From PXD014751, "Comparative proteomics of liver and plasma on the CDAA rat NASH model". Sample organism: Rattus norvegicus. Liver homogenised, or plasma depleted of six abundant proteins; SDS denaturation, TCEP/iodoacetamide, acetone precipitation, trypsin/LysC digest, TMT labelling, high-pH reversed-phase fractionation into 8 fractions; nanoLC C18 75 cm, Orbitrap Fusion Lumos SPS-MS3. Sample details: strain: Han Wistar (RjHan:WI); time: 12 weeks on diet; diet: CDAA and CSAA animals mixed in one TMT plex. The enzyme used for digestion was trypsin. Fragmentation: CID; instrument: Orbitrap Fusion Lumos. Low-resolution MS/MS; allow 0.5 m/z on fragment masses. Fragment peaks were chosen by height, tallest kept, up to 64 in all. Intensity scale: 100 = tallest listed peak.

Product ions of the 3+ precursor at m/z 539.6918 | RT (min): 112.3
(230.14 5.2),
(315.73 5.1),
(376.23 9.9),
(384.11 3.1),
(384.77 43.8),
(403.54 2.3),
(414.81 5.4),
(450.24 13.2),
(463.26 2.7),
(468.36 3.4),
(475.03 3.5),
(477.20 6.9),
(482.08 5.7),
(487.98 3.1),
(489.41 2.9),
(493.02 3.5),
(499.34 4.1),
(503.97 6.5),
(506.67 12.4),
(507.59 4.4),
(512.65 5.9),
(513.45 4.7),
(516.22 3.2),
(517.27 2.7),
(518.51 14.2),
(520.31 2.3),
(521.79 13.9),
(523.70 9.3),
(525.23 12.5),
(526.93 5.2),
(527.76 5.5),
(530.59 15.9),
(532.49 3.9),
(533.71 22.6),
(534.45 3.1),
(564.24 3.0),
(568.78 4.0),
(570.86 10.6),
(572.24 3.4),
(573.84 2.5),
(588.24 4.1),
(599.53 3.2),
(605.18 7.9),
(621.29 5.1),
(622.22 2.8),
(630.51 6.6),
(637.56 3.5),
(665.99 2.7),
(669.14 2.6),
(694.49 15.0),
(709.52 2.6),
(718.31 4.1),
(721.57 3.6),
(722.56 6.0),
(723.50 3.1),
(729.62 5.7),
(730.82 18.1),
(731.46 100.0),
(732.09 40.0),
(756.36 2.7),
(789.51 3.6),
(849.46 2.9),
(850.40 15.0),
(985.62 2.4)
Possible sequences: {"[TMT6plex]-GLAK[TMT6plex]ALQTK[TMT6plex]": 0.99}
Modifications: a TMT 6/10/11-plex tag on the N-terminus, a TMT 6/10/11-plex tag on K4 and a TMT 6/10/11-plex tag on K9
Monoisotopic mass: 1616.0594 Da
Precursor error: -3.6 ppm
Matched intensity: 17%
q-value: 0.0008
From protein: Fatty acid synthase (Fasn, P12785)
Position in protein: 1144-1152
Peak labels: 376.23 (y1), 450.24 (b5²⁺), 477.20 (y2), 506.67 (b6²⁺), 533.71 (p-H2O³⁺), 570.86 (b7²⁺), 573.84 (y6²⁺), 605.18 (y3), 665.99 (y8²⁺), 718.31 (y4), 789.51 (y5)